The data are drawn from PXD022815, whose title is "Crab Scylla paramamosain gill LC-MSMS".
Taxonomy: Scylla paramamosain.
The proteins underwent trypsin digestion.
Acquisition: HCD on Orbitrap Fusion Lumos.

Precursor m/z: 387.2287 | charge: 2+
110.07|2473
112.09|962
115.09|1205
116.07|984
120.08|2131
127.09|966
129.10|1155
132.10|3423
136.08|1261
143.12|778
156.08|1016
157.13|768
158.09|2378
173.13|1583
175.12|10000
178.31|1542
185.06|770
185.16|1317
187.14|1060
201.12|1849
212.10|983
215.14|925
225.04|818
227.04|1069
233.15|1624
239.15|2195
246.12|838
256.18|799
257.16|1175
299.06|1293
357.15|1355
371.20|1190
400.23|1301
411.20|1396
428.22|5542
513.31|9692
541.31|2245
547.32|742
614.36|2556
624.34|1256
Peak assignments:
y1 +L: 132.10
y2 +T: 233.15
b2 +VR: 256.18
b3 +D: 371.20
b4 +G: 428.22
b5 +I: 541.31
y2-18: 215.14
b2-17: 239.15
b4-17: 411.20
b6-18: 624.34
a4: 400.23
a5: 513.31
imm R-17: 112.09
Call: VRDGITL, 0.98
Modified residues: none
Elemental formula: C33H60N10O11
Mass error: -1.9 ppm
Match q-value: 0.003
Protein match: Voltage-dependent anion-selective channel protein 3 (O3P69_020226, A0AAW0TLF0)
Position in protein: 250-256
Measured neutral mass: 772.443 Da
Stretches of unproven order: V1-R2